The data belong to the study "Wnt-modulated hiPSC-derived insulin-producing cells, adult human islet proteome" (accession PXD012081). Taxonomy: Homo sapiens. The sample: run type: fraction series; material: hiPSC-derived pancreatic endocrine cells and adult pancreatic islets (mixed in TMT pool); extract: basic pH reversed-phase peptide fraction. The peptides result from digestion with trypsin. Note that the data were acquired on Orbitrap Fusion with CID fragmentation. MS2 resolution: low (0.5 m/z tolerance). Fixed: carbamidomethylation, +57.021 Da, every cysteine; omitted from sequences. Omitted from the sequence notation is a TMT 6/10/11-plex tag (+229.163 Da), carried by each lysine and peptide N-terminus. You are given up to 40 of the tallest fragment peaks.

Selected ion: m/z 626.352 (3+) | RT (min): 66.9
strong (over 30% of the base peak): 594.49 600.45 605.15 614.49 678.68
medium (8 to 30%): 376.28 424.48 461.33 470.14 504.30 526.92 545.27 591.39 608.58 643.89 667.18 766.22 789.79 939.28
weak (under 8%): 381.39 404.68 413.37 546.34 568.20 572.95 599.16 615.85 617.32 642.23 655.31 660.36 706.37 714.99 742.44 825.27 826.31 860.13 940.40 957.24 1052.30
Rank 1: ESVPPSIIM[Oxidation]SSQK
Certainty: firm
Not ruled out: none
PTMs: oxidation on M9
Elemental formula: C76[13C]8H143N17[15N]2O26S
Monoisotopic mass: 1876.0381 Da
Explained intensity: 45%
Bond coverage: 7 of 12
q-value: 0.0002
Taxon: Homo sapiens
Neutral mass: 1876.034 Da
Order not fixed by the main ion series: E1-V3, P5-I8
Identified fragments: 376.28 is y1, 504.30 is y2, 591.39 is y3, 825.27 is y5, 413.37 is y5++, 667.18 is y10++, 545.27 is b3, 642.23 is b4, 526.92 is b8++, 600.45 is b9++, 643.89 is b10++, 660.36 is y4-H2O, 678.68 is b11-H2O++, 742.44 is b12-H2O++, 461.33 is b7-H2O++ or y6-NH3++, 470.14 is b7++ or y6++, 546.34 is b3 isotope